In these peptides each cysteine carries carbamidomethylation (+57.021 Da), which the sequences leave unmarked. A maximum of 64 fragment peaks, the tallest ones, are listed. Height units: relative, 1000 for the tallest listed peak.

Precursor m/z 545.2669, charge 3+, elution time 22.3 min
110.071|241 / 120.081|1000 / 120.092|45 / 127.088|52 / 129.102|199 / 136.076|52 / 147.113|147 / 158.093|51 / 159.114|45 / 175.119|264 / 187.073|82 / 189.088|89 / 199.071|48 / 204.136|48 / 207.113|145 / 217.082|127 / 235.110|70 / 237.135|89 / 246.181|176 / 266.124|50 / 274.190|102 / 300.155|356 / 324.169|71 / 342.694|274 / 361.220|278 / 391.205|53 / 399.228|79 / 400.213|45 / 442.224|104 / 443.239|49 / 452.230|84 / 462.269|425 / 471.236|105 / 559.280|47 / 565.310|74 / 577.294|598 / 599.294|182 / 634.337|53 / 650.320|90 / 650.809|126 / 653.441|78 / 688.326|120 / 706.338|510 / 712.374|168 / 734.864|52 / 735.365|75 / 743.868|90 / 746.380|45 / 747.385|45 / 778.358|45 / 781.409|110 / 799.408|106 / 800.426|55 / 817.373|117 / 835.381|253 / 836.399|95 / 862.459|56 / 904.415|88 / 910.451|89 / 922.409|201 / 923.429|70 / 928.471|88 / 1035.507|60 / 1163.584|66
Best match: FSVHQLSEEDTSVR [99%]
Mods: none; Molecular formula: C69H108N20O26; Monoisotopic mass: 1632.7744 Da; Mass error: +2.8 ppm; Bonds covered: 13 of 13; Order not fixed by the main ion series: none
Marked peaks: 175.119 -> y1; 274.190 -> y2; 361.220 -> y3; 462.269 -> y4; 577.294 -> y5; 706.338 -> y6; 835.381 -> y7; 922.409 -> y8; 1035.507 -> y9; 650.809 -> y11^2+; 743.868 -> y13^2+; 235.110 -> b2; 471.236 -> b4; 599.294 -> b5; 300.155 -> b5^2+; 712.374 -> b6; 799.408 -> b7; 400.213 -> b7^2+; 158.093 -> y1-NH3; 559.280 -> y5-H2O; 688.326 -> y6-H2O; 817.373 -> y7-H2O; 904.415 -> y8-H2O; 734.864 -> y13-H2O^2+; 781.409 -> b7-H2O; 391.205 -> b7-H2O^2+; 910.451 -> b8-H2O; 207.113 -> a2; 443.239 -> a4; 189.088 -> TS internal; 199.071 -> SE-H2O internal; 217.082 -> SE internal; 237.135 -> VH internal; 266.124 -> HQ internal; 324.169 -> SVH internal; 452.230 -> SVHQ internal; 110.071 -> Imm-H; 120.081 -> Imm-F; 735.365 -> y13-H2O^2+ isotope

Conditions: Sample species: Scophthalmus maximus. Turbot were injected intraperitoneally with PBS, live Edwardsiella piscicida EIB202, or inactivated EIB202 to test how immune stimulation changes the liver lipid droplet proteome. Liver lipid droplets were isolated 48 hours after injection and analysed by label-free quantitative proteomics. The sample: material: liver lipid droplets; time: 48 hours post-injection; treatment: PBS injection (control). Digestion of the proteins employed trypsin. The spectra come from Q Exactive HF, and fragmentation was by HCD.